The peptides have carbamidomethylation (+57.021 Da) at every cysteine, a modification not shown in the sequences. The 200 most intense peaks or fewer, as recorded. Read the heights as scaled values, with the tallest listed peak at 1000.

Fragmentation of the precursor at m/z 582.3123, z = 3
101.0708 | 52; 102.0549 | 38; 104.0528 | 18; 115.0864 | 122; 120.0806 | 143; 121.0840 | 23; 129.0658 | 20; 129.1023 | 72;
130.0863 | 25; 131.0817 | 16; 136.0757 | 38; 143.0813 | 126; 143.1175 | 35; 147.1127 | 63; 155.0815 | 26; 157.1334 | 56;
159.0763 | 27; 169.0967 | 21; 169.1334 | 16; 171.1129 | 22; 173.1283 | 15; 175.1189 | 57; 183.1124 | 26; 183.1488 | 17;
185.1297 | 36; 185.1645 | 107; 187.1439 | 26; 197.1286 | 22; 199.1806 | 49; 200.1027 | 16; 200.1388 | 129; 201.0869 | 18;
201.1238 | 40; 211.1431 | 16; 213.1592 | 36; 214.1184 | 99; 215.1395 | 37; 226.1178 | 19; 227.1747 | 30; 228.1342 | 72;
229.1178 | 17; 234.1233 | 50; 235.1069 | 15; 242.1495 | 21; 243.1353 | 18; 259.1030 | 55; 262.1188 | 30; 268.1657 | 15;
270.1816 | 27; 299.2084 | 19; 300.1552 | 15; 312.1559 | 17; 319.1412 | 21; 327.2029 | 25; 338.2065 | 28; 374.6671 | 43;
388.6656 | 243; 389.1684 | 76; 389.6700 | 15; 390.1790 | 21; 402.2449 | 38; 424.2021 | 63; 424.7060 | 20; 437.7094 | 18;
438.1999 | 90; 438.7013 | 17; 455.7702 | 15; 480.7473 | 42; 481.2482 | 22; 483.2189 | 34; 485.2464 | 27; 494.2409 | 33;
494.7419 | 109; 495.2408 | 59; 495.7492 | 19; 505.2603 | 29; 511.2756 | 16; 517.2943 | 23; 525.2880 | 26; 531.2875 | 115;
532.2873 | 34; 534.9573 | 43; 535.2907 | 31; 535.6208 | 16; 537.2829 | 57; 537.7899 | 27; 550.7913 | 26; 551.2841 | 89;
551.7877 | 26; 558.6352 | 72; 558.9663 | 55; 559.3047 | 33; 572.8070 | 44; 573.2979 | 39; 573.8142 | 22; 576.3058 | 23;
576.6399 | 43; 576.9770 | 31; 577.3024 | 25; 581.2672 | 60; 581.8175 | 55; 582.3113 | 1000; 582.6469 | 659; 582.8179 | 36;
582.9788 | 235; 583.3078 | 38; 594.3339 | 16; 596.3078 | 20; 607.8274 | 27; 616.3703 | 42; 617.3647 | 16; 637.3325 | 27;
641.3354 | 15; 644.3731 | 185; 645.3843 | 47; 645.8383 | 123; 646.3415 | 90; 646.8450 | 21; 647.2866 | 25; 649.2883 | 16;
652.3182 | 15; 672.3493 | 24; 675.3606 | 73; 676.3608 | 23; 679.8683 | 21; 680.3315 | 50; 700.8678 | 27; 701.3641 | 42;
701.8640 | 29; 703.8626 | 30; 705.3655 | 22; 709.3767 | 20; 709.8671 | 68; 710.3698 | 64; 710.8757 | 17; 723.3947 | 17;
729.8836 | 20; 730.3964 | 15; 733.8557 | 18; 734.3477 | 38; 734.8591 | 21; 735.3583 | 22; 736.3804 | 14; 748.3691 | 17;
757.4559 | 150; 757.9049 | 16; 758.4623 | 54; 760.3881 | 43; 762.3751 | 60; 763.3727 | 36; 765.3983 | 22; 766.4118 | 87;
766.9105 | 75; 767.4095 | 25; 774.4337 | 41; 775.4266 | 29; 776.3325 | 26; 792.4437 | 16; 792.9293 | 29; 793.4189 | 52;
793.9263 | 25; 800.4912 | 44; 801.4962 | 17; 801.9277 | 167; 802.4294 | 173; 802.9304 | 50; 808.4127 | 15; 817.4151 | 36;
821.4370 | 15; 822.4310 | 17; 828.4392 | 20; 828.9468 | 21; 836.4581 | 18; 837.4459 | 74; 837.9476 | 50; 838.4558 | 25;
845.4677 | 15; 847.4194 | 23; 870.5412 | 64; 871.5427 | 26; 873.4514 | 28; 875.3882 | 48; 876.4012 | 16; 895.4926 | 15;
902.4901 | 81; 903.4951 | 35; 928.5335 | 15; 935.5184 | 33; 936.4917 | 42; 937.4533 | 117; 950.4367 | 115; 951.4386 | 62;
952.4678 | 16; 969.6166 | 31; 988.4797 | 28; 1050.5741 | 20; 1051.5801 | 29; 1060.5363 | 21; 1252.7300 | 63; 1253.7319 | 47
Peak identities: 175.1189 (y1+), 402.2449 (y3+), 531.2875 (y4+), 644.3731 (y5+), 757.4559 (y6+), 870.5412 (y7+), 969.6166 (y8+), 645.8383 (y11++), 709.8671 (y12++), 766.4118 (y13++), 511.2756 (y13+++), 801.9277 (y14++), 534.9573 (y14+++), 837.4459 (y15++), 558.6352 (y15+++), 143.0813 (b2+), 214.1184 (b3+), 327.2029 (b4+), 776.3325 (b8+), 875.3882 (b9+), 988.4797 (b10+), 637.3325 (y11-NH3++), 700.8678 (y12-H2O++), 757.9049 (y13-NH3++), 792.9293 (y14-H2O++), 793.4189 (y14-NH3++), 828.4392 (y15-H2O++), 115.0864 (a2+), 299.2084 (a4+), 576.3058 (parent-H2O+++), 576.6399 (parent-NH3+++), 582.3113 (parent+++), 101.0708 (Q immonium), 102.0549 (E immonium), 532.2873 (y4+ isotope), 535.2907 (y14+++ isotope), 535.6208 (y14+++ 2nd isotope), 558.9663 (y15+++ isotope), 559.3047 (y15+++ 2nd isotope), 576.9770 (parent-NH3+++ isotope), 582.6469 (parent+++ isotope), 582.9788 (parent+++ 2nd isotope), 583.3078 (parent+++ 3rd isotope), 646.3415 (y11++ isotope), 646.8450 (y11++ 2nd isotope), 701.3641 (y12-H2O++ isotope), 701.8640 (y12-H2O++ 2nd isotope), 710.3698 (y12++ isotope), 710.8757 (y12++ 2nd isotope), 758.4623 (y6+ isotope), 766.9105 (y13++ isotope), 767.4095 (y13++ 2nd isotope), 793.9263 (y14-NH3++ isotope), 802.4294 (y14++ isotope), 802.9304 (y14++ 2nd isotope), 828.9468 (y15-H2O++ isotope), 837.9476 (y15++ isotope), 838.4558 (y15++ 2nd isotope), 871.5427 (y7+ isotope)
Candidate peptides:
#1 AAALQPGEVLLLENLR, carrying a calcium ion in place of two protons (+37.947 Da) at an undetermined site [90%]
Neutral mass: 1743.915 Da

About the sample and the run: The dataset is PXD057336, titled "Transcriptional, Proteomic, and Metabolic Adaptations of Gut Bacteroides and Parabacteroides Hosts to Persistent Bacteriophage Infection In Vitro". Digestion: trypsin. Instrument: Orbitrap Exploris 480, HCD.